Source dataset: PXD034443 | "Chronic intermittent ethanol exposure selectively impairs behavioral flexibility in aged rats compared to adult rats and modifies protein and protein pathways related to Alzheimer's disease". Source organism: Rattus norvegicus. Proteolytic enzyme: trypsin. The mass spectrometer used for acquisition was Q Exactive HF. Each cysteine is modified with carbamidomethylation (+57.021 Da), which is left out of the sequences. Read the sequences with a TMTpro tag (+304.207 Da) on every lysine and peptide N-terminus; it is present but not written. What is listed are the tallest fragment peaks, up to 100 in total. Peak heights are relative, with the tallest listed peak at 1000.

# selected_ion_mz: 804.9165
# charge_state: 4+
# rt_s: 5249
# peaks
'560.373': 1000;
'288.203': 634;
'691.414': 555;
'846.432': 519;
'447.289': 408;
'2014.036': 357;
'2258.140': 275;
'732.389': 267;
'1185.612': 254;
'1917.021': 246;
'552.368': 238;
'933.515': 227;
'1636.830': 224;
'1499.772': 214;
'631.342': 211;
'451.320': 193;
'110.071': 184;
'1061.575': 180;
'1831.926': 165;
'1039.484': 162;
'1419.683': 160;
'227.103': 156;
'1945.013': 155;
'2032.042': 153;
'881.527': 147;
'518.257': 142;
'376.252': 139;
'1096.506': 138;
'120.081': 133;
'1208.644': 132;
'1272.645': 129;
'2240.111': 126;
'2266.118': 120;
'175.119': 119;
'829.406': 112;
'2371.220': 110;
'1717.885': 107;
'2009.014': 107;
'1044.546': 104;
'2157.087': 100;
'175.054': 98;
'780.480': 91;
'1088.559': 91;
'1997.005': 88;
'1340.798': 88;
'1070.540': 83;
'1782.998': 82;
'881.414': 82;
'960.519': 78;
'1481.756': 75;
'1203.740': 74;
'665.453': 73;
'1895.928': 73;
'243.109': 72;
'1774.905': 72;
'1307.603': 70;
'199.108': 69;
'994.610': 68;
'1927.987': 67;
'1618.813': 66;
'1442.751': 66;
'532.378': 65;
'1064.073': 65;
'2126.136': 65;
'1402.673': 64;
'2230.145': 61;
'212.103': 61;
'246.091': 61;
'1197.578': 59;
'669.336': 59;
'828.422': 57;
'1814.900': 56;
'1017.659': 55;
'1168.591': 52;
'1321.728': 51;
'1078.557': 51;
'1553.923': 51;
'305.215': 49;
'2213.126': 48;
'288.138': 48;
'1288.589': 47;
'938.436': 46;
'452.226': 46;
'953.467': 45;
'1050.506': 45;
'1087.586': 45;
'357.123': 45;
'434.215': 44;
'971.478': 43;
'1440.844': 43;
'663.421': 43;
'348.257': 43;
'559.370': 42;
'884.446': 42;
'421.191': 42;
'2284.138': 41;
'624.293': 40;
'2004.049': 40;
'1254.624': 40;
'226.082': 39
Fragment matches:
110.071 → immonium H
120.081 → immonium F
175.119 → y1
199.108 → internal-PE-CO
227.103 → internal-PE
243.109 → internal-NQ
246.091 → internal-MN
288.203 → y2
305.215 → whole tag
348.257 → a1
376.252 → b1
421.191 → internal-FLC
447.289 → b2
518.257 → y4
532.378 → a3
560.373 → b3
631.342 → y5
663.421 → a4
691.414 → b4
732.389 → y6
828.422 → y7-H2O
829.406 → y7-NH3
846.432 → y7
933.515 → b6
1044.546 → b7-NH3
1061.575 → b7
1070.540 → y9-H2O
1088.559 → y9
1168.591 → y10-NH3
1185.612 → y10
1208.644 → b8
1254.624 → y11-H2O
1272.645 → y11
1321.728 → b9
1442.751 → y13
1481.756 → b10
1499.772 → y14
1618.813 → y15-H2O
1636.830 → y15
1717.885 → b12
1774.905 → b13
1814.900 → b14-NH3
1831.926 → b14
1895.928 → y17
1917.021 → a15
1927.987 → b15-NH3
1945.013 → b15
2004.049 → a16
2009.014 → y18
2014.036 → b16-H2O
2032.042 → b16
2230.145 → a18
2240.111 → b18-H2O
2258.140 → b18
2266.118 → y20-H2O
2284.138 → y20
2371.220 → b19
Plausible peptides:
* AALMNQQFLCVHGGLSPEINTLDDIR: 99%
Mods: only the fixed ones; Elemental formula: C133[13C]7H227N37[15N]2O43S2; Calculated monoisotopic mass: 3215.6392 Da; Bonds covered: 23 of 25; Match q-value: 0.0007; Protein: Protein phosphatase 3 catalytic subunit alpha (Ppp3ca, P63329); Peptide ends: one end was not made by the enzyme